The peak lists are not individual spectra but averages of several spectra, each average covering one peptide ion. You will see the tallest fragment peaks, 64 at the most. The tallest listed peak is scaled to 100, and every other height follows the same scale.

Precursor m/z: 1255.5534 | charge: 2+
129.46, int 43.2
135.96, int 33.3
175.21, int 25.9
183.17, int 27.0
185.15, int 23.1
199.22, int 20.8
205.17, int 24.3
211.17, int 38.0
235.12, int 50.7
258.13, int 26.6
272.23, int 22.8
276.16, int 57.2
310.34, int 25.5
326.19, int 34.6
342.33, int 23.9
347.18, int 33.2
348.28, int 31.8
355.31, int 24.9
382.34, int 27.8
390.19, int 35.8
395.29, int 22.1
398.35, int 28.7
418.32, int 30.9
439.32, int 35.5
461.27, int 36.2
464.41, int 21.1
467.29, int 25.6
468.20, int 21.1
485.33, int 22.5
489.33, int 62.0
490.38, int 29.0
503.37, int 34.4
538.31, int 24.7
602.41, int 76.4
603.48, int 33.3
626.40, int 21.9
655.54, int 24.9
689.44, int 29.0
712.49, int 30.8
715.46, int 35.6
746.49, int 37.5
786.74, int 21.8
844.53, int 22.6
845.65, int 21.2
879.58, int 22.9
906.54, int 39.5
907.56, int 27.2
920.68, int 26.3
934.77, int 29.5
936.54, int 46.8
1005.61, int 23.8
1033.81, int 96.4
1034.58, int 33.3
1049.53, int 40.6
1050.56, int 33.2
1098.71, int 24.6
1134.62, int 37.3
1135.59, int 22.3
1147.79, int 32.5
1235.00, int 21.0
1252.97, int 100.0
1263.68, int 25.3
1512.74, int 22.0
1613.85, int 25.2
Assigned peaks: 390.19 [y3 +NEK] | 689.44 [y5 +WI] | 746.49 [y6 +G] | 906.54 [y7 +C[Carbamidomethyl]] | 1005.61 [y8 +V] | 1134.62 [y9 +E] | 1263.68 [y10 +E] | 205.17 [b2 +M[Oxidation]G] | 347.18 [b4 +AA] | 258.13 [b3-H2O] | 418.32 [a5] | 276.16 [b3 or y2] | 485.33 [b6-H2O or y4-H2O] | 503.37 [y4 or b6] | 907.56 [y7 M+1] | 1135.59 [y9 M+1]
What it could be:
1. M[Oxidation]GAAVGQDC[Carbamidomethyl]DLLEEVC[Carbamidomethyl]GWINEK | confident
Explained intensity: 24%; Bond coverage: 9 of 21; Stretches of unproven order: M1-G2, V5-L12, W18-I19, N20-K22

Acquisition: Sample origin: Zea mays. The spectra were recorded with HCD fragmentation. Fragment masses are of low resolution, good to about 0.5 m/z.